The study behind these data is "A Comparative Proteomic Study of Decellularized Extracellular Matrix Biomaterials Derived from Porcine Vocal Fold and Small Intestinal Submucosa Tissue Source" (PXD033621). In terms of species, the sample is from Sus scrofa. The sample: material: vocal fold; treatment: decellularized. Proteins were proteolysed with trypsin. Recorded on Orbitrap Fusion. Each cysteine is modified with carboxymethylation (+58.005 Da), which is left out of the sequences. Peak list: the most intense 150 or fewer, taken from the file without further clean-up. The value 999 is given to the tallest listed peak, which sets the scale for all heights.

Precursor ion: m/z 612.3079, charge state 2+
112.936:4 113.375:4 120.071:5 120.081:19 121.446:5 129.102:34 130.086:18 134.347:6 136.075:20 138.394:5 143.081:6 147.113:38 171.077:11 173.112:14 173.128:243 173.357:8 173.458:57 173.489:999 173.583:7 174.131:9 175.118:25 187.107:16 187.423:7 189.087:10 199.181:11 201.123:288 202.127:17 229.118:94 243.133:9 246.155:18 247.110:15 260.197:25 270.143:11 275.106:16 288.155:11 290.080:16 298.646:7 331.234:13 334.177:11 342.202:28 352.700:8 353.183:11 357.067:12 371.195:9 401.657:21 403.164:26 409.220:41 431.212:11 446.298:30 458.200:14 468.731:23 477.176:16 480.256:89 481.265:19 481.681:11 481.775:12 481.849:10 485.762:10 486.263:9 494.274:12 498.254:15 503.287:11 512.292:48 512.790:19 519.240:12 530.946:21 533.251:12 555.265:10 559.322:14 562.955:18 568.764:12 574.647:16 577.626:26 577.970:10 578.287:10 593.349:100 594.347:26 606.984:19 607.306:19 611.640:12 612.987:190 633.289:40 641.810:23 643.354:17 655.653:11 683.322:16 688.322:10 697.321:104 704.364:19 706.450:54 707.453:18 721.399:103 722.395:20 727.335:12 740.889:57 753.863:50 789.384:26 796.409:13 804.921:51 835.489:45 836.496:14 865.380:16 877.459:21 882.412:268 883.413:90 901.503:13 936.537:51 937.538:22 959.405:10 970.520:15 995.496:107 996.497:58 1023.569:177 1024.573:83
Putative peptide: DIICQIAYAR (firm, 99%)
Formula: C53H86N14O17S | Matched intensity: 27% | Backbone bonds with an ion: 7 of 9 | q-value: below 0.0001 | Observed mass: 1222.601 Da | Stretches of unproven order: D1-I2, Q5-I6
What each peak is:
ion	m/z
y1	175.118
y2	246.155
y3	409.220
y4	480.256
y6	721.399
y7	882.412
y8	995.496
y8++	498.254
b2	229.118
b3	342.202
y7-NH3	865.380
b6-NH3	727.335
a2	201.123
int ICQ	403.164
immonium Y	136.075
a2 13C	202.127
y7 13C	883.413
y8 13C	996.497